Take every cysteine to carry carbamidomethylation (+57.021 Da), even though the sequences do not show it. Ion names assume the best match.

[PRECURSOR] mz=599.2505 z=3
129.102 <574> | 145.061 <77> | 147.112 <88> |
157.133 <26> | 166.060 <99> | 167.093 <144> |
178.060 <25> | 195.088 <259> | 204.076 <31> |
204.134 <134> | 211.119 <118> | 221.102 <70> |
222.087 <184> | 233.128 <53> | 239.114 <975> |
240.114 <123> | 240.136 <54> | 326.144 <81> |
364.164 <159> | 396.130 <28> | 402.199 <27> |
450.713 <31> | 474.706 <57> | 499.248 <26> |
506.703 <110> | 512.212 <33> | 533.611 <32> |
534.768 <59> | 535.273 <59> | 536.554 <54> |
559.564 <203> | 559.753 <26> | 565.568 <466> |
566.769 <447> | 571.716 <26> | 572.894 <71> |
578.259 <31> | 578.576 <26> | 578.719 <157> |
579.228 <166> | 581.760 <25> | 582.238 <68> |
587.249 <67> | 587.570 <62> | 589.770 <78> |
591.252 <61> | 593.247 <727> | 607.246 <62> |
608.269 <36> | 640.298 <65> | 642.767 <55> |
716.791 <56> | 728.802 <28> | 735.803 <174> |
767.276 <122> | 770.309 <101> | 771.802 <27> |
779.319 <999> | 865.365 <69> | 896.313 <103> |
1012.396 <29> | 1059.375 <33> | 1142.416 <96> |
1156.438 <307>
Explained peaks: -
Suggested sequence: unassigned
Measured neutral mass: 1794.730 Da

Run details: The sample was prepared from Homo sapiens. Conditions of this sample: strain: U2OS; treatment: hydroxyurea; time: 2 h; extract: His10-SUMO-2 conjugate purification (denaturing). Cleaved with trypsin. Fragmentation was carried out by HCD.